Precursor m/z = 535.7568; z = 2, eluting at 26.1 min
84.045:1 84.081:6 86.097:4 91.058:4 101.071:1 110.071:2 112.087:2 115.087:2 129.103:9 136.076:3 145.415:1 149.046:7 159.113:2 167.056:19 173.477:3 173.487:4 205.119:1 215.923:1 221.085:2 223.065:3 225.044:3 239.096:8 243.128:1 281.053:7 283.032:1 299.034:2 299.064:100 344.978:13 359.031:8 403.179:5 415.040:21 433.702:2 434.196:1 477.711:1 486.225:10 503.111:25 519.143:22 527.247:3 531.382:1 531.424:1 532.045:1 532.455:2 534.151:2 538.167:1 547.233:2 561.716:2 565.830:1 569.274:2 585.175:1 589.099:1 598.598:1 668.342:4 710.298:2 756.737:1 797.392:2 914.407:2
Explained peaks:
205.119: y2 +SV
668.342: y6
914.407: y8 +MD
403.179: b3 +RMD
547.233: b5 +GS
710.298: b6 +Y
433.702: b7++ +R
527.247: prec-NH3++
112.087: imm(R-NH3)
136.076: imm(Y)
Peptide candidates:
- RMDGSYRSV [90%]
Error: +1.5 ppm; Matched intensity: 7%; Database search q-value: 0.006; From protein: Krev interaction trapped protein 1 (KRIT1, O00522); Protein's organism: Homo sapiens; Residues the ladder does not order: M2-D3, G4-S5, S8-V9

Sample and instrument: Taxonomy: Homo sapiens. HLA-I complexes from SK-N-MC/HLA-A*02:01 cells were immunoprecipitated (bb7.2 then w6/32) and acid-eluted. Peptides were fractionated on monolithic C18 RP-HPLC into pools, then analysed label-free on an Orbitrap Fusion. The sample: run type: fraction series; strain: SK-N-MC expressing HLA-A*02:01; material: cells; health: Ewing sarcoma; treatment: interferon gamma; dose: 100 IU/mL; time: 24 h; extract: HLA class I peptides (bb7.2 immunoprecipitation); fraction: 10. The peptides went into the measurement without being digested by a protease. Fragmentation was carried out by HCD, with Orbitrap Fusion as the instrument.